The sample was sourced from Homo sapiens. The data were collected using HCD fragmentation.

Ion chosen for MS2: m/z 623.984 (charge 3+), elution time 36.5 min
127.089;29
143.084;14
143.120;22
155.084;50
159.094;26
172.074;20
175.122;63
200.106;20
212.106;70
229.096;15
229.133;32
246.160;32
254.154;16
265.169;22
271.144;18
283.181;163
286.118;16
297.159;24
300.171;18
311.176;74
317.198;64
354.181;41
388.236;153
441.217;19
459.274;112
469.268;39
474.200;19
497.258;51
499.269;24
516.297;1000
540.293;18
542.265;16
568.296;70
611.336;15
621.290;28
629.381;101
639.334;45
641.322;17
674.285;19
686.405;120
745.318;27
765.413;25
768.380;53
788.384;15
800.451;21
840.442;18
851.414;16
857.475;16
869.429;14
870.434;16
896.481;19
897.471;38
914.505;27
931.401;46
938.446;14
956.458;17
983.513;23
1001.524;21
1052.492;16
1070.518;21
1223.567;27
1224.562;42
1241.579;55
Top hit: GPGVWAAETSGGNGLGAAAAR
Reliability: 99%
Formula: C79H124N26O27; Theoretical neutral mass: 1868.9129 Da; Backbone bonds with an ion: 19 of 20; Species: Homo sapiens
Marked peaks: y1 175.122; y2 246.160; y3 317.198; y4 388.236; y5 459.274; y6 516.297; y7 629.381; y8 686.405; y9 800.451; y10 857.475; y12 1001.524; b2 155.084; b3 212.106; b4 311.176; b5 497.258; b6 568.296; b7 639.334; b8 768.380; b9 869.429; b10 956.458; b14 1241.579; y2-17 229.133; y3-17 300.171; y6-17 499.269; y10-17 840.442; y11-17 897.471; y12-18 983.513; b9-18 851.414; b10-18 938.446; b12-18 1052.492; b14-18 1223.567; a2 127.089; a4 283.181; a7 611.336; AA internal 143.084; GN internal 172.074; GAA internal 200.106; GGN internal 229.096; PGV internal 254.154; GAAA internal 271.144; GGNG internal 286.118; imm. W 159.094